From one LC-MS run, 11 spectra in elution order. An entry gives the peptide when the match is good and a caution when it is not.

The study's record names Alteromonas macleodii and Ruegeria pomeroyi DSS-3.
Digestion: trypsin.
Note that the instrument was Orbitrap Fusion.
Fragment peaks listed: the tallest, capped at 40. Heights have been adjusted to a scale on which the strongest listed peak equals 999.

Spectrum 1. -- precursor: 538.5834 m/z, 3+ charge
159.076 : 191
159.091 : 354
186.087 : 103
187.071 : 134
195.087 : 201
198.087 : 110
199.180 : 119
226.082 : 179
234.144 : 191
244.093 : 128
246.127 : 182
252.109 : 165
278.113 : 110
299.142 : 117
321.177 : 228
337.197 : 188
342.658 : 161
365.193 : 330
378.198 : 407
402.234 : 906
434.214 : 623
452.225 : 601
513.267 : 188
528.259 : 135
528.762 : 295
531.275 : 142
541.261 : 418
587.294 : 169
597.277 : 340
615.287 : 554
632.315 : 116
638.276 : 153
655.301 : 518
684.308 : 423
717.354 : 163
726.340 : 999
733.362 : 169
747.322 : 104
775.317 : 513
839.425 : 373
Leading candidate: HGGISYC[+57.0215]IANYGSSK, 0.99
Theoretical neutral mass: 1612.7304 Da | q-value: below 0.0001 | Organism: Ruegeria pomeroyi | Measured neutral mass: 1612.728 Da | Residues the ladder does not order: H1-G2, S14-K15
Explained peaks: 234.144 (y2); 321.177 (y3); 378.198 (y4); 541.261 (y5); 655.301 (y6); 726.340 (y7); 839.425 (y8); 195.087 (b2); 252.109 (b3); 365.193 (b4); 452.225 (b5); 615.287 (b6); 775.317 (b7); 638.276 (y6-NH3); 434.214 (b5-H2O); 597.277 (b6-H2O); 299.142 (b6-H2O^2+); 337.197 (a4); 587.294 (a6); 747.322 (a7); 186.087 (AN internal); 278.113 (NY internal)

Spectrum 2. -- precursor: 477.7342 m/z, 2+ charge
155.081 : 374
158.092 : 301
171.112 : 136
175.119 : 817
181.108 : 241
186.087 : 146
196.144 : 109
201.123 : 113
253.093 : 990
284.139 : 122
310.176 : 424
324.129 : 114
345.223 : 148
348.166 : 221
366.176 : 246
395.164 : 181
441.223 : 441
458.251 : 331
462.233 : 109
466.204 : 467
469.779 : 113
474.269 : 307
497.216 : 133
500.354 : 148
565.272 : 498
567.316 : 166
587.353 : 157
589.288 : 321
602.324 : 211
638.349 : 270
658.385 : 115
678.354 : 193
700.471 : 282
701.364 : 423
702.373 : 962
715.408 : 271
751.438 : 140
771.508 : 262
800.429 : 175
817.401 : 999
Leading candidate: HDIMPWR, 0.99
Theoretical neutral mass: 953.4542 Da | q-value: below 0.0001 | Organism: Ruegeria pomeroyi | Measured neutral mass: 953.454 Da | Residues the ladder does not order: P5-W6
Explained peaks: 175.119 (y1); 458.251 (y3); 589.288 (y4); 702.373 (y5); 817.401 (y6); 253.093 (b2); 366.176 (b3); 497.216 (b4); 158.092 (y1-NH3); 441.223 (y3-NH3); 348.166 (b3-H2O); 284.139 (PW internal)

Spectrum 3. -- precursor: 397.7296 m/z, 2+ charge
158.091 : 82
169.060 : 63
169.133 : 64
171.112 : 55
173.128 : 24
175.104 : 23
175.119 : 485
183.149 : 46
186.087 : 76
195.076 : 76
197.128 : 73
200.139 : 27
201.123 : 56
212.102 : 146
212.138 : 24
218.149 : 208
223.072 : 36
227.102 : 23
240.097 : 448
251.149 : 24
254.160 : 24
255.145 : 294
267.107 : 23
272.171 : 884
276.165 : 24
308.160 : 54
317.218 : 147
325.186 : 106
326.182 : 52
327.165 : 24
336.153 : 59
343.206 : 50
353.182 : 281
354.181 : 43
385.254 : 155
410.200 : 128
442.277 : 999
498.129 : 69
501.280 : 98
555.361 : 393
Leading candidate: [-17.0265]-QAAVLGPR, 0.55; alternatively [-17.0265]-QAAVGLPR, 0.30
Two adjacent residues could be the other way round.
Measured neutral mass: 793.445 Da
Explained peaks (top candidate): 175.119 (y1); 272.171 (y2); 442.277 (y4); 353.182 (b4); 158.091 (y1-NH3); 254.160 (y2-H2O); 255.145 (y2-NH3); 336.153 (b4-NH3); 325.186 (a4); 171.112 (AV internal)

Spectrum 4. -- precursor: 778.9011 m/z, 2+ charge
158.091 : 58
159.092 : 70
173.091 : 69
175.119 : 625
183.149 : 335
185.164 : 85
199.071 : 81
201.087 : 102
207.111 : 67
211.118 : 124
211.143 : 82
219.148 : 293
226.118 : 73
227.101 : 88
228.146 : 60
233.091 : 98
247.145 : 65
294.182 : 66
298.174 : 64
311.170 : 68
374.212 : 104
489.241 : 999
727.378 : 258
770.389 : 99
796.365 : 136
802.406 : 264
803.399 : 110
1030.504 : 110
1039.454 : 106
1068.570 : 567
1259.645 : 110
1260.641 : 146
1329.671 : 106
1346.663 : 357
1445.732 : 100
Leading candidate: PLSSEQLAEIDAQR, 0.75; alternatively ARAEVAELLDGQER, 0.10
More than one peptide fits the precursor and some of the fragments.
Measured neutral mass: 1555.788 Da
Explained peaks (top candidate): 175.119 (y1); 374.212 (y3); 489.241 (y4); 802.406 (y7); 1259.645 (y11); 1346.663 (y12); 211.143 (b2); 298.174 (b3); 1068.570 (b10); 158.091 (y1-NH3); 183.149 (a2); 770.389 (prec-NH3^2+); 173.091 (AE-CO internal); 201.087 (AE internal); 1260.641 (y11 isotope)

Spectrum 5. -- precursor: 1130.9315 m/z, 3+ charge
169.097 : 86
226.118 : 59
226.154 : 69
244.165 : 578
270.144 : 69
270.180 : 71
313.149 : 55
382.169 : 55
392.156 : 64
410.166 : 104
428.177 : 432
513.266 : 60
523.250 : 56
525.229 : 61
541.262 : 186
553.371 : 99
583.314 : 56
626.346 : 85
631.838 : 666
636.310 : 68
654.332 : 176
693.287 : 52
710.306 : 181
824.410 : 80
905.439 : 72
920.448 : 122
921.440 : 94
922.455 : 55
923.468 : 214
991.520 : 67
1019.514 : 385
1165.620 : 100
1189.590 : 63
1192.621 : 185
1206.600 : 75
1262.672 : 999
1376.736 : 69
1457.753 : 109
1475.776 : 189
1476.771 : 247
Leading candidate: LGVPAPATSEPATPSVPAGSDLLPPSAGDNAPLVPK, 0.60
Measured neutral mass: 3389.773 Da
Explained peaks: 244.165 (y2); 553.371 (y5); 1165.620 (y12); 583.314 (y12^2+); 1262.672 (y13); 631.838 (y13^2+); 270.180 (b3); 1192.621 (b13); 1475.776 (b16); 226.154 (y2-H2O); 1457.753 (b16-H2O); 169.097 (PA internal); 226.118 (PAG internal); 270.144 (PAT internal); 313.149 (PAGS internal); 428.177 (PAGSD internal); 525.229 (PPSAGD internal); 541.262 (PAGSDL internal); 1476.771 (b16 isotope)

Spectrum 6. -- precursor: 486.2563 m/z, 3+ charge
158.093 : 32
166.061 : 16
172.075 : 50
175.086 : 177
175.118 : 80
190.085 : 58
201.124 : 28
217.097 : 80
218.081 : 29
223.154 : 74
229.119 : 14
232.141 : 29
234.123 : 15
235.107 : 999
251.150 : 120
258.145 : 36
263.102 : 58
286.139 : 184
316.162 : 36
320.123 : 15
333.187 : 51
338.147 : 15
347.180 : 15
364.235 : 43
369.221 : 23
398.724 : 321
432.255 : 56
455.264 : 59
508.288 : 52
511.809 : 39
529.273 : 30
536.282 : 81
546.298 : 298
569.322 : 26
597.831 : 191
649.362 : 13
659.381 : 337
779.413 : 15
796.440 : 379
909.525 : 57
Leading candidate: DFGDLIHINVTGR, 0.99
Theoretical neutral mass: 1455.7470 Da | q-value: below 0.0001 | Organism: Ruegeria pomeroyi | Measured neutral mass: 1455.747 Da | Residues the ladder does not order: D1-F2
Explained peaks: 175.118 (y1); 232.141 (y2); 333.187 (y3); 432.255 (y4); 546.298 (y5); 659.381 (y6); 796.440 (y7); 398.724 (y7^2+); 909.525 (y8); 455.264 (y8^2+); 511.809 (y9^2+); 569.322 (y10^2+); 597.831 (y11^2+); 263.102 (b2); 320.123 (b3); 158.093 (y1-NH3); 316.162 (y3-NH3); 529.273 (y5-NH3); 779.413 (y7-NH3); 235.107 (a2); 201.124 (VT internal); 223.154 (IH-CO internal); 229.119 (DL internal); 251.150 (IH internal); 258.145 (VTG internal); 286.139 (GDL internal); 364.235 (LIH internal)

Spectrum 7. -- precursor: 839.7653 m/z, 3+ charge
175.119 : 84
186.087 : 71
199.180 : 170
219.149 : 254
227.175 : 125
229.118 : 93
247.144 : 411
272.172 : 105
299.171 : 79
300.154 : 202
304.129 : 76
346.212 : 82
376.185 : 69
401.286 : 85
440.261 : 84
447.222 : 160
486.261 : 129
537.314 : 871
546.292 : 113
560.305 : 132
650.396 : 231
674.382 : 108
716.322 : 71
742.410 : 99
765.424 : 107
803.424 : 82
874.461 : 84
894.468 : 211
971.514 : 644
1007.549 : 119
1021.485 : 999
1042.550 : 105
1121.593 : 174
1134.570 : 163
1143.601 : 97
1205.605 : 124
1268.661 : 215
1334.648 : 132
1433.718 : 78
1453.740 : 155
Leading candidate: AGATTINIPDTVGYTAPAESADLIR, 0.90
Theoretical neutral mass: 2516.2758 Da | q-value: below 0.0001 | Organism: Ruegeria pomeroyi | Measured neutral mass: 2516.274 Da | Residues the ladder does not order: A1-I8, P9-Y14, S20-D22
Explained peaks: 175.119 (y1); 401.286 (y3); 674.382 (y6); 803.424 (y7); 874.461 (y8); 971.514 (y9); 486.261 (y9^2+); 1042.550 (y10); 1143.601 (y11); 742.410 (b8); 300.154 (ADL internal)
Likely also present: ILGQFNLEDIPPAPR, 2+, precursor 840.46. Ions: 227.175 (b2); 272.172 (y2); 440.261 (y4); 537.314 (y5); 650.396 (y6); 765.424 (y7); 894.468 (y8); 1007.549 (y9); 1121.593 (y10); 1268.661 (y11); 1453.740 (y13)

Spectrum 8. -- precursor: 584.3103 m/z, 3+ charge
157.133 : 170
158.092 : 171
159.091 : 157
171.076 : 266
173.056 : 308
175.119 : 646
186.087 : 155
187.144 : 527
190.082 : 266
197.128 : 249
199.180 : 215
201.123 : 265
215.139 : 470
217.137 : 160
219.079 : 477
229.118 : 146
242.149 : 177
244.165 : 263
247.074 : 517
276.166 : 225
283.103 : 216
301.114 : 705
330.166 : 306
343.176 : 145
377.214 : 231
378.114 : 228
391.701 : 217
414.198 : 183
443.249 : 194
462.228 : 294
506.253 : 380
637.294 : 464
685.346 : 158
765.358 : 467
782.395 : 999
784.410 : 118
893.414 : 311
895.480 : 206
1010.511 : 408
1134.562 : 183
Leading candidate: DGQIITIDLPHMIER, 0.99
Theoretical neutral mass: 1749.9084 Da | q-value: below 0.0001 | Organism: Ruegeria pomeroyi | Measured neutral mass: 1749.909 Da | Residues the ladder does not order: D1-G2, I5-I7, H11-E14
Explained peaks: 175.119 (y1); 685.346 (y5); 343.176 (y5^2+); 782.395 (y6); 391.701 (y6^2+); 895.480 (y7); 1010.511 (y8); 173.056 (b2); 301.114 (b3); 414.198 (b4); 158.092 (y1-NH3); 283.103 (b3-H2O); 330.166 (TID internal); 443.249 (ITID internal)
Likely also present: DMMLQGALQQMETTR, 3+, precursor 584.94. Ions: 247.074 (b2); 276.166 (y2); 377.214 (y3); 378.114 (b3); 506.253 (y4); 637.294 (y5); 765.358 (y6); 893.414 (y7); 1134.562 (y10)

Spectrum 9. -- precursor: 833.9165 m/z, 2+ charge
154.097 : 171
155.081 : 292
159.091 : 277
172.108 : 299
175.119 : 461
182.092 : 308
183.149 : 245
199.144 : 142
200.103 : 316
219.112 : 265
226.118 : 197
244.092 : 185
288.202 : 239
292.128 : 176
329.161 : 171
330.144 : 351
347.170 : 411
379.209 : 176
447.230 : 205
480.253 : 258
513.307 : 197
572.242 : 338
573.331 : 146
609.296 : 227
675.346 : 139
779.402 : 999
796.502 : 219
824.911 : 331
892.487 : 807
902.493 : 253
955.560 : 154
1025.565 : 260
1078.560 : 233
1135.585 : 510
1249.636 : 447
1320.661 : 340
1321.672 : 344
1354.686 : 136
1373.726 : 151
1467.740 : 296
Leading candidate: QAFANGWLGLETFGR, 0.99
Theoretical neutral mass: 1665.8263 Da | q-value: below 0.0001 | Organism: Ruegeria pomeroyi | Measured neutral mass: 1665.818 Da | Residues the ladder does not order: Q1-A2, G9-L10, F13-G14
Explained peaks: 175.119 (y1); 379.209 (y3); 480.253 (y4); 609.296 (y5); 779.402 (y7); 892.487 (y8); 1078.560 (y9); 1135.585 (y10); 1249.636 (y11); 1320.661 (y12); 1467.740 (y13); 200.103 (b2); 347.170 (b3); 182.092 (b2-H2O); 329.161 (b3-H2O); 330.144 (b3-NH3); 572.242 (b6-NH3); 172.108 (a2); 824.911 (prec-H2O^2+); 219.112 (AF internal); 159.091 (W immonium); 1321.672 (y12 isotope)

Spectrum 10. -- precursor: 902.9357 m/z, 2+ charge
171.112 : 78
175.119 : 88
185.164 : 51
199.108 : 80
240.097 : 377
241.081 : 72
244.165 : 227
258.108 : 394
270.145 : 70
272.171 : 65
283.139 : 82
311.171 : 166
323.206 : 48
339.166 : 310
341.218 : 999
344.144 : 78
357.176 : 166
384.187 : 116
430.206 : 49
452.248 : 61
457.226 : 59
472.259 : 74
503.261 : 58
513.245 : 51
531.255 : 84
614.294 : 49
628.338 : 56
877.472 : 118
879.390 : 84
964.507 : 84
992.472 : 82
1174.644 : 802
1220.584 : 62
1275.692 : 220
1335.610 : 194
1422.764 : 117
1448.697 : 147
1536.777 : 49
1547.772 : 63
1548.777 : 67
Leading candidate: EQVIDDLIDEYMPPK, 0.99
Theoretical neutral mass: 1803.8601 Da | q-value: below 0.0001 | Organism: Ruegeria pomeroyi | Measured neutral mass: 1803.857 Da | Residues the ladder does not order: E1-Q2, D6-L7, D9-Y11, P14-K15
Explained peaks: 244.165 (y2); 341.218 (y3); 472.259 (y4); 879.390 (y7); 992.472 (y8); 1220.584 (y10); 1335.610 (y11); 1448.697 (y12); 1547.772 (y13); 258.108 (b2); 357.176 (b3); 323.206 (y3-H2O); 240.097 (b2-H2O); 241.081 (b2-NH3); 339.166 (b3-H2O); 452.248 (b4-H2O); 344.144 (IDD internal); 457.226 (IDDL internal); 1548.777 (y13 isotope)
Likely also present: TPANFTPLSPLSYIER, 2+, precursor 903.47. Ions: 175.119 (y1); 199.108 (b2); 270.145 (b3); 384.187 (b4); 531.255 (b5); 877.472 (y7); 964.507 (y8); 1174.644 (y10); 1275.692 (y11); 1422.764 (y12)

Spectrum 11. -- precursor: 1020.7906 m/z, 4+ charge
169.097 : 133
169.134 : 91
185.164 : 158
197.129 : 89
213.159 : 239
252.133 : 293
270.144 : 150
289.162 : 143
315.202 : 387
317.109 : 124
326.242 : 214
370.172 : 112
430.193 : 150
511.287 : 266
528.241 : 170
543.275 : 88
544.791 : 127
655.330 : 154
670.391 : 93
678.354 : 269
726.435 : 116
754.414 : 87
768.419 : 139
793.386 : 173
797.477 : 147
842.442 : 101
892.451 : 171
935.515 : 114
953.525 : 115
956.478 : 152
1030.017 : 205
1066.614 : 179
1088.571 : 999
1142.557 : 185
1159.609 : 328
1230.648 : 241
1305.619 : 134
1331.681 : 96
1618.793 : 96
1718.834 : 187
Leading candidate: VILLTDAASSIPATIQPSGQTALITGDNTAAPVVDFLENR, 0.90
Theoretical neutral mass: 4079.1427 Da | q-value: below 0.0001 | Organism: Ruegeria pomeroyi | Measured neutral mass: 4079.133 Da | Residues the ladder does not order: V1-I2, L4-A7, S9-I24, T25-N28, P32-V33, F36-E38, N39-R40
Explained peaks: 289.162 (y2); 678.354 (y5); 793.386 (y6); 892.451 (y7); 1088.571 (y9); 544.791 (y9^2+); 1159.609 (y10); 1230.648 (y11); 1331.681 (y12); 1718.834 (y16); 213.159 (b2); 326.242 (b3); 726.435 (b7); 797.477 (b8); 953.525 (b10-H2O); 1066.614 (b11-H2O); 185.164 (a2); 169.097 (PA internal); 169.134 (PV-CO internal); 197.129 (PV internal); 252.133 (PAT-H2O internal); 270.144 (PAT internal); 370.172 (QPSG internal); 511.287 (PATIQ internal)
Likely also present: SNDLIYKPAIQSYMLGETPPAFDLLYWNGDGANLPAK, 4+, precursor 1021.50. Ions: 315.202 (y3); 317.109 (b3); 430.193 (b4); 543.275 (b5); 670.391 (y7); 956.478 (y10); 1142.557 (y11); 1305.619 (y12)